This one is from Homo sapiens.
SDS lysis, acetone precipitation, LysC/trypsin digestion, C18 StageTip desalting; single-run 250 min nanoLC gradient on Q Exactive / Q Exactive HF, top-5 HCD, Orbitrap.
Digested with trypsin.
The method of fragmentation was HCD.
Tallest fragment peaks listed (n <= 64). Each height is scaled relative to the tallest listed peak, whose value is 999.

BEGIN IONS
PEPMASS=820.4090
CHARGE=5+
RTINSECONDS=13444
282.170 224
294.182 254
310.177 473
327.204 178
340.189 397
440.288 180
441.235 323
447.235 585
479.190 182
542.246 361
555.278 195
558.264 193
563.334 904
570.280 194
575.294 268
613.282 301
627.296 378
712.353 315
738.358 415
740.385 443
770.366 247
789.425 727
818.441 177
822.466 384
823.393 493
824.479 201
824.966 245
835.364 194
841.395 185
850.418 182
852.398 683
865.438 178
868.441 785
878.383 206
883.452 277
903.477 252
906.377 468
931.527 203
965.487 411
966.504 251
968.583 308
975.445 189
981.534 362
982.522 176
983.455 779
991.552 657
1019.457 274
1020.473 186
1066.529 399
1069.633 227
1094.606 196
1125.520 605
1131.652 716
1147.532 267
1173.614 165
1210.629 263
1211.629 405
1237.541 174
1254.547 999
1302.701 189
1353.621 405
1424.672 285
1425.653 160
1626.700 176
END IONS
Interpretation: (+43.01)-IIPTLEEGLQLPSPTATSQLPLESDAVEC(+57.02)LNYQHYK (probable)
Calculated monoisotopic mass: 4097.0303 Da; Protein match: Heterogeneous nuclear ribonucleoprotein K (HNRNPK, P61978); Location: 104-139; Taxon: Homo sapiens; Neutral mass: 4097.009 Da; Order not shown by the fragments: I1-T17, S18-L20, P21-L22, S24-D25, Y35-K36
Peak annotations: [(310.177, "y2"), (447.235, "y3"), (575.294, "y4"), (738.358, "y5"), (852.398, "y6"), (965.487, "y7"), (1125.520, "y8"), (1254.547, "y9"), (1353.621, "y10"), (1424.672, "y11"), (1626.700, "y13"), (878.383, "y14^2"), (983.455, "y16^2"), (1147.532, "y19^2"), (558.264, "y4-NH3"), (835.364, "y6-NH3"), (1237.541, "y9-NH3"), (991.552, "b9-H2O"), (340.189, "int. PLE"), (441.235, "int. PTLE"), (542.246, "int. PLESD"), (555.278, "int. PSPTAT"), (570.280, "int. PTLEE"), (613.282, "int. PLESDA"), (627.296, "int. PTLEEG")]